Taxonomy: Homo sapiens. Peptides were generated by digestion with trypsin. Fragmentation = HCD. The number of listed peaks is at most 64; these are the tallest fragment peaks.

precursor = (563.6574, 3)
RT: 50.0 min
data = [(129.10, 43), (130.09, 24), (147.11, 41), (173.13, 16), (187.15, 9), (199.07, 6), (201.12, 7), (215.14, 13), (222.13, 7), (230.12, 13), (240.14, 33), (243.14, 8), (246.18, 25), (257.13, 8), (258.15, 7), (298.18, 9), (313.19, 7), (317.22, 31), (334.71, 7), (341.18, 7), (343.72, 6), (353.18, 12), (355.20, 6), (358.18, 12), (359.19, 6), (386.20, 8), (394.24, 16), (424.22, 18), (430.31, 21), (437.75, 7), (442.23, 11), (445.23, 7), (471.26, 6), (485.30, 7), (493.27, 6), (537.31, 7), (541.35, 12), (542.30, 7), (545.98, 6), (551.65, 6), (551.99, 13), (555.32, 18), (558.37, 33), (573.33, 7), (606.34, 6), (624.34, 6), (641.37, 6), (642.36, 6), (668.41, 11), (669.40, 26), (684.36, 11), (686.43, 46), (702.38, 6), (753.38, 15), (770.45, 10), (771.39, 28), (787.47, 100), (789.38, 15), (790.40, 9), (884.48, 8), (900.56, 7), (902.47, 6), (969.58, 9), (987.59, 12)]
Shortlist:
#1 EKTTLESLTQQLAVK: 99%
Modifications: none | Elemental formula: C73H129N19O26 | Precursor mass error: +8.7 ppm | Intensity explained: 77% | Taxon: Homo sapiens | Precursor neutral mass: 1687.950 Da
Peak annotations: y1 147.11, y2 246.18, y3 317.22, y4 430.31, y5 558.37, y6 686.43, y6(2+) 343.72, y7 787.47, y7(2+) 394.24, y8 900.56, y9 987.59, b2 258.15, b3 359.19, b5 573.33, b6 702.38, y1-18 129.10, y1-17 130.09, y6-17 669.40, y7-17 770.45, y9-18 969.58, y9-18(2+) 485.30, b2-18 240.14, b3-18 341.18, b4-18 442.23, b5-18 555.32, b6-18 684.36, b7-18 771.39, b7-18(2+) 386.20, b8-18 884.48, int SL-28 173.13, int TL-28 187.15, int SL 201.12, int TL 215.14, int TQ 230.12, int LE 243.14, int QQ 257.13, int QLA 313.19, int TQQ 358.18, int TTLE 445.23, int LTQQ 471.26